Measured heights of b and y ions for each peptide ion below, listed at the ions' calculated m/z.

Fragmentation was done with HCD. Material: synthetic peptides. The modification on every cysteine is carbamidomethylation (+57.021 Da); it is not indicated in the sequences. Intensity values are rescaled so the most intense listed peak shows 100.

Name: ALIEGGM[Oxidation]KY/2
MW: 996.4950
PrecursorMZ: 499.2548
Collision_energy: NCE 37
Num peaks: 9
182.081 91 y1
185.128 100 b2
298.213 11 b3
310.176 53 y2
457.212 12 y3
514.233 11 y4
571.254 67 y5
700.297 66 y6
813.381 33 y7

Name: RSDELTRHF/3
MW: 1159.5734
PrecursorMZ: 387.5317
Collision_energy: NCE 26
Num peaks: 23
166.086 45 y1
180.087 2 b3++
244.140 2 b2
244.609 1 b4++
280.651 10 y4++
303.145 8 y2
337.193 20 y5++
351.674 1 b6++
359.167 56 b3
401.714 13 y6++
429.725 56 b7++
459.246 16 y3
488.210 100 b4
498.254 100 b8++
502.743 2 y8++
560.294 79 y4
601.294 14 b5
673.378 12 y5
702.342 2 b6
802.421 1 y6
858.443 7 b7
917.448 1 y7
1004.480 1 y8

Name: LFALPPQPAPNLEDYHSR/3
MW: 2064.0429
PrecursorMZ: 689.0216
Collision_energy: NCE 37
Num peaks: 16
175.119 13 y1
261.160 100 b2
332.197 58 b3
399.210 4 y3
562.273 37 y4
565.765 17 y9++
649.810 5 y11++
677.300 17 y5
806.343 20 y6
810.892 40 y14++
919.427 11 y7
1033.470 8 y8
1130.522 46 y9
1201.560 8 y10
1298.612 70 y11
1523.724 4 y13

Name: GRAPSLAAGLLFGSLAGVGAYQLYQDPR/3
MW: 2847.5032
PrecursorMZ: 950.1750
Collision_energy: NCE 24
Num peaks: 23
175.119 22 y1
272.172 100 y2
387.199 28 y3
515.257 14 y4
649.864 15 b14++
678.321 42 y5
706.406 15 b15++
719.360 8 y13++
741.925 23 b16++
770.436 33 b17++
781.432 14 b9
791.405 26 y6
819.970 44 b18++
848.481 12 b19++
919.463 41 y7
921.463 14 y17++
1029.560 13 b22++
1082.526 31 y8
1134.095 20 y22++
1153.564 27 y9
1210.585 66 y10
1289.177 18 b26++
1366.675 26 y12

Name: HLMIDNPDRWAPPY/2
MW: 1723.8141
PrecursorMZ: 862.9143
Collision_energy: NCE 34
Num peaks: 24
182.081 7 y1
251.150 88 b2
279.134 73 y2
376.187 100 y3
382.191 17 b3
495.275 5 b4
546.766 7 b9++
610.302 9 b5
639.806 4 b10++
675.325 14 b11++
723.851 4 b12++
724.345 6 b6
789.404 16 y6
821.397 2 b7
936.424 3 b8
1001.484 18 y8
1092.526 7 b9
1115.527 33 y9
1230.554 16 y10
1278.605 4 b10
1343.638 17 y11
1349.642 22 b11
1474.678 39 y12
1587.762 9 y13

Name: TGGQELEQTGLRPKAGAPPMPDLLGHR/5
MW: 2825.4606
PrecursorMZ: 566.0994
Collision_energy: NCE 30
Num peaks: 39
156.593 2 y2++
159.076 25 b2
175.119 16 y1
185.103 2 y3++
216.098 8 b3
241.645 9 y4++
298.187 7 y5++
312.178 6 y2
344.156 13 b4
369.199 70 y3
378.203 5 y10+++
404.227 58 y7++
473.199 14 b5
482.283 41 y4
518.274 6 y9++
565.632 6 b17+++
566.800 100 y10++
586.283 11 b6
595.367 27 y5
597.983 10 b18+++
628.353 9 y18+++
630.334 12 b19+++
635.823 2 b12++
662.035 10 y19+++
704.721 9 y20+++
710.394 28 y6
715.326 7 b7
747.736 2 y21+++
748.397 5 b14++
785.430 4 y22+++
807.447 93 y7
828.444 3 y23+++
847.945 2 b17++
938.488 6 y8
944.997 3 b19++
1010.518 8 b20++
1035.540 13 y9
1116.557 6 b22++
1177.642 2 y22++

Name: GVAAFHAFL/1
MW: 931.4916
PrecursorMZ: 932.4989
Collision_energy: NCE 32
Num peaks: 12
157.097 2 b2
228.134 20 b3
279.170 2 y2
299.171 21 b4
446.240 14 b5
487.266 45 y4
583.299 72 b6
634.335 9 y5
654.336 100 b7
705.372 5 y6
776.409 5 y7
801.404 33 b8

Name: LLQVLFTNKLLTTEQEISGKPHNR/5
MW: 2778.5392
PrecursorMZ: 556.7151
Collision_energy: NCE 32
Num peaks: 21
175.119 17 y1
227.175 27 b2
262.140 9 y4++
289.162 7 y2
354.699 5 y6++
355.234 34 b3
398.215 62 y7++
426.221 9 y3
454.302 16 b4
454.757 51 y8++
519.278 28 y9++
523.274 100 y4
567.386 10 b5
583.307 19 y10++
698.352 9 y12++
708.390 22 y6
738.394 14 y19+++
748.876 15 y13++
795.422 29 y7
805.418 14 y14++
1170.724 8 b10

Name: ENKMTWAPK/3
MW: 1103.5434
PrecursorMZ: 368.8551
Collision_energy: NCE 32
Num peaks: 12
122.586 1 y2++
147.113 29 y1
244.166 100 y2
251.145 2 y4++
315.203 35 y3
372.188 1 b3
431.236 1 y7++
501.282 9 y4
503.228 2 b4
602.330 4 y5
604.276 1 b5
733.370 2 y6

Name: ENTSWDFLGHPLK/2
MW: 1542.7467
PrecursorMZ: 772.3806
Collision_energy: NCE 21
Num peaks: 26
147.113 19 y1
244.093 27 b2
260.197 6 y2
345.140 21 b3
357.250 100 y3
432.173 15 b4
494.309 19 y4
551.330 57 y5
556.798 6 y9++
600.314 7 y10++
618.252 6 b5
650.838 46 y11++
664.414 26 y6
707.859 20 y12++
733.279 12 b6
811.482 42 y7
880.347 4 b7
926.509 59 y8
993.431 6 b8
1050.453 4 b9
1112.589 44 y9
1187.512 33 b10
1199.621 30 y10
1284.564 1 b11
1300.668 16 y11
1397.648 9 b12

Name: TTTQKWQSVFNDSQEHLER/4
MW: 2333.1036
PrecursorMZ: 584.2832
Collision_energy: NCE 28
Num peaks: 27
175.119 8 y1
203.103 27 b2
304.162 11 y2
417.246 8 y3
425.530 7 y10+++
449.723 17 y7++
507.236 9 y8++
554.305 13 y4
564.257 32 y9++
634.975 16 y15+++
637.792 95 y10++
677.657 10 b17+++
677.661 10 y16+++
683.347 10 y5
687.326 14 y11++
711.343 100 y17+++
730.842 29 y12++
745.026 18 y18+++
746.383 22 b6
794.871 9 y13++
811.406 8 y6
887.911 18 y14++
898.438 11 y7
951.958 10 y15++
1013.465 10 y8
1127.508 8 y9
1274.576 9 y10

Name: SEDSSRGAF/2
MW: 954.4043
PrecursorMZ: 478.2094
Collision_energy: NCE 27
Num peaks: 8
166.086 17 y1
217.082 39 b2
332.109 8 b3
537.278 7 y5
624.310 23 y6
739.337 100 y7
790.333 13 b8
868.380 3 y8